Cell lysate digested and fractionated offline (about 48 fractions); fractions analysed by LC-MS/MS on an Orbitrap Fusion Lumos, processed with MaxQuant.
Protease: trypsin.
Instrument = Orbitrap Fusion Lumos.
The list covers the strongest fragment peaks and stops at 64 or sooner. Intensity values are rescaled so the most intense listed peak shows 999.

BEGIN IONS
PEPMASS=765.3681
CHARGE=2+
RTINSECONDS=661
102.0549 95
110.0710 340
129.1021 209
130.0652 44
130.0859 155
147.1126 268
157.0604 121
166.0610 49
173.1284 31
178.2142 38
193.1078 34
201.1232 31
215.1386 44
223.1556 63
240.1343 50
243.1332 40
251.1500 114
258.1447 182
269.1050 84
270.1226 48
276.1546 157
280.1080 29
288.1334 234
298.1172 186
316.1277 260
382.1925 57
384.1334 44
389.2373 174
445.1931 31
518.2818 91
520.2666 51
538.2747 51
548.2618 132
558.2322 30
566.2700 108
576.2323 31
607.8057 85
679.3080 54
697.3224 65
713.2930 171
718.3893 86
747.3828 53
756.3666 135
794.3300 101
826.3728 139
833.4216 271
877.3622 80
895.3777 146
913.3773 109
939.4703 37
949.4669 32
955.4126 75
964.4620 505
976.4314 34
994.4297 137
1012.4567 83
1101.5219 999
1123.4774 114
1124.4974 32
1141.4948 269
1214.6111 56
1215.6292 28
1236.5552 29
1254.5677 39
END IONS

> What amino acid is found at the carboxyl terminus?
K, lysine.

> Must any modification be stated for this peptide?
The answer is no.

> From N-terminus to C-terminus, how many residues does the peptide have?
Its length is 12 residues.

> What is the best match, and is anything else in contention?
1. EWLHMDTVELEK [secure, 99%]

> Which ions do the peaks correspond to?
a1 (102.0549); imm(H) (110.0710); y1-H2O (129.1021); y1-NH3 (130.0859); y1 (147.1126); internal TV-CO (173.1284); internal TV (201.1232); internal EL-CO (215.1386); internal LH-CO (223.1556); internal EL (243.1332); internal LH (251.1500); y2-H2O (258.1447); internal HM (269.1050); y2 (276.1546); a2 (288.1334); b2-H2O (298.1172); b2 (316.1277); internal LHM (382.1925); internal HMD (384.1334); y3 (389.2373); internal DTVE (445.1931); y4 (518.2818); a4 (538.2747); b4-H2O (548.2618); b4 (566.2700); y10 2+ (607.8057); b5-H2O (679.3080); y6 (718.3893); prec-H2O 2+ (756.3666); b6-H2O (794.3300); y7 (833.4216); b7-H2O (895.3777); b7 (913.3773); y8 (964.4620); b8-H2O (994.4297); b8 (1012.4567); y9 (1101.5219); b9-H2O (1123.4774); b9 (1141.4948); y10 (1214.6111); b10-H2O (1236.5552); b10 (1254.5677)

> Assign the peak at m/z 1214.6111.
You are looking at y10 at m/z 1214.6111, which corresponds to the last 10 residues (LHMDTVELEK), charge 1+.

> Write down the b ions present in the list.
b2, b4, b7, b8, b9 and b10.

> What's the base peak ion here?
The peak at m/z 1101.5219 is assigned to y9, which represents the last 9 residues (HMDTVELEK), charge 1+.